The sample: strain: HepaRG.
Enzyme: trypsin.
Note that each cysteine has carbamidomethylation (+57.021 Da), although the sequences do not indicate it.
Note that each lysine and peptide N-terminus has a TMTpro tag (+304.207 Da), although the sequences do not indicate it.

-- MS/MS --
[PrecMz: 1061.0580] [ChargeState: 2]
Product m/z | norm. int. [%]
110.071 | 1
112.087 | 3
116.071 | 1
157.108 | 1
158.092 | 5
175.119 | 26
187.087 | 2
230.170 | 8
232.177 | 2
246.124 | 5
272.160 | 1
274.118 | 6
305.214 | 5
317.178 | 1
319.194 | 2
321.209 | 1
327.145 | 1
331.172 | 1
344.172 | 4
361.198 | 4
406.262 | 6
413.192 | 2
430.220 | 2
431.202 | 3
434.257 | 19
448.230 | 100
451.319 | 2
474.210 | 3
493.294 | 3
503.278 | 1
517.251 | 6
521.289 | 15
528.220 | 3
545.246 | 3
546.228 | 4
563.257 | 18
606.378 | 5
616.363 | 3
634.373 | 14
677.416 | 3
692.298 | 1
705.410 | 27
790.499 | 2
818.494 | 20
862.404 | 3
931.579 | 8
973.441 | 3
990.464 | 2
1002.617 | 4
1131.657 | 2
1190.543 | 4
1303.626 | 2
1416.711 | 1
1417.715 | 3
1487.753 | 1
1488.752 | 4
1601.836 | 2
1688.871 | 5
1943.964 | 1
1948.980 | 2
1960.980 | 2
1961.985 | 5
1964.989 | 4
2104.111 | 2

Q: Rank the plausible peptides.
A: ESLALIAEQGLEN[+0.9840]SWR (confidence 0.99)

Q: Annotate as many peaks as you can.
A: 175.119 is y1+; 361.198 is y2+; 448.230 is y3+; 563.257 is y4+; 692.298 is y5+; 862.404 is y7+; 990.464 is y8+; 1190.543 is y10+; 1303.626 is y11+; 1416.711 is y12+; 1487.753 is y13+; 434.257 is b1+; 521.289 is b2+; 634.373 is b3+; 705.410 is b4+; 818.494 is b5+; 931.579 is b6+; 1002.617 is b7+; 1131.657 is b8+; 157.108 is y1-H2O+; 158.092 is y1-NH3+; 344.172 is y2-NH3+; 430.220 is y3-H2O+; 431.202 is y3-NH3+; 545.246 is y4-H2O+; 546.228 is y4-NH3+; 973.441 is y8-NH3+; 503.278 is b2-H2O+; 616.363 is b3-H2O+; 406.262 is a1+; 493.294 is a2+; 606.378 is a3+; 677.416 is a4+; 790.499 is a5+; 246.124 is internal-SW-CO; 272.160 is internal-SLA; 274.118 is internal-SW; 112.087 is imm R-NH3; 305.214 is cleaved tag